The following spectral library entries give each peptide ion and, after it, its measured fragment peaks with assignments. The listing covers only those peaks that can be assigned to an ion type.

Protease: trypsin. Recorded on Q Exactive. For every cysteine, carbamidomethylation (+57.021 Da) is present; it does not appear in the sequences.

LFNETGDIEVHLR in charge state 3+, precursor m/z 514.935
102.06 16 E immonium
110.07 10 H immonium
120.08 100 F immonium
158.09 5 y_1-NH3
175.12 16 y_1
233.16 34 a_2
261.16 5 b_2
274.10 7 int(TGD)
288.20 9 y_2
425.26 23 y_3
524.33 26 y_4
635.36 5 y_5-H2O
653.37 32 y_5
766.46 21 y_6
881.48 6 y_7
938.50 27 y_8
1039.54 24 y_9
Confidence: 0.99